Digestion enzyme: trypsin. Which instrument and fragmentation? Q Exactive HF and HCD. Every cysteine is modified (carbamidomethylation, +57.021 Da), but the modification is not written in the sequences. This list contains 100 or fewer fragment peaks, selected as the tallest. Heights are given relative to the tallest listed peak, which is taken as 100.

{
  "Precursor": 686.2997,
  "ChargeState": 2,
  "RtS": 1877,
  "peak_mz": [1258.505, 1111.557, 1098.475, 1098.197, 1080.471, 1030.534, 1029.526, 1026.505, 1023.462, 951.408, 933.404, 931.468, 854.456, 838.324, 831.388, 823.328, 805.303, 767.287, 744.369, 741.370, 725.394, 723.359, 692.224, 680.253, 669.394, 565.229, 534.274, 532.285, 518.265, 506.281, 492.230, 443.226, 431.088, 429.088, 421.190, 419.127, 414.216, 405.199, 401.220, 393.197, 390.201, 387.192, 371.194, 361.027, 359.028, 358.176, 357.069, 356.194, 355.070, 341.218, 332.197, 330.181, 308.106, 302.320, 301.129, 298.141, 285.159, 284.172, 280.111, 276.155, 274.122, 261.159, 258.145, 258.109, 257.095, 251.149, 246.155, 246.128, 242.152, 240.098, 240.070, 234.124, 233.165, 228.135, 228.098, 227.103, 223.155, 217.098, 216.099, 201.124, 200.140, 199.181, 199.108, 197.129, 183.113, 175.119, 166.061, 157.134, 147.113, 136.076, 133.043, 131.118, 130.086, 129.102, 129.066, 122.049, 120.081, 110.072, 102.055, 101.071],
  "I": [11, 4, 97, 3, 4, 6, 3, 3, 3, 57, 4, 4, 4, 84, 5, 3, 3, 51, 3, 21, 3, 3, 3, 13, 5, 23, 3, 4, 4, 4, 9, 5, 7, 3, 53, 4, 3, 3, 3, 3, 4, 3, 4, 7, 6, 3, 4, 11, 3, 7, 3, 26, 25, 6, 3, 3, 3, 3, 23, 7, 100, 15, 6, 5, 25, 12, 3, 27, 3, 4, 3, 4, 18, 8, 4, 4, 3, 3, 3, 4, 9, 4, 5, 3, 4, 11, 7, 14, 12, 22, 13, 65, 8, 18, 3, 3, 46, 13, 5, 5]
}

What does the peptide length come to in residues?
11 residues long.

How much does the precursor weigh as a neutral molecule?
It is 1370.585 Da, since (m/z − 1.00728) × 2 gives that value.

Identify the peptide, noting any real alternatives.
#1 ICFLASDCEEK - 0.99

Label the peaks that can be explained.
102.055 (E immonium), 120.081 (F immonium), 129.102 (y1-H2O), 130.086 (y1-NH3), 133.043 (C(cam) immonium), 147.113 (y1), 233.165 (int FL-CO), 246.128 (a2), 258.145 (y2-H2O), 261.159 (int FL), 274.122 (b2), 276.155 (y2), 280.111 (int CF-CO), 308.106 (int CF), 332.197 (int FLA), 393.197 (a3), 405.199 (y3), 421.190 (b3), 492.230 (int CFLA), 506.281 (a4), 534.274 (b4), 565.229 (y4), 680.253 (y5), 767.287 (y6), 838.324 (y7), 933.404 (y8-H2O), 951.408 (y8), 1080.471 (y9-H2O), 1098.475 (y9), 1258.505 (y10)

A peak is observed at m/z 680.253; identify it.
m/z 680.253 is identified as y5, representing the last 5 residues (DCEEK), charge 1+.

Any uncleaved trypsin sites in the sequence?
Missed cleavages: none.

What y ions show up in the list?
y1, y2, y3, y4, y5, y6, y7, y8, y9 and y10.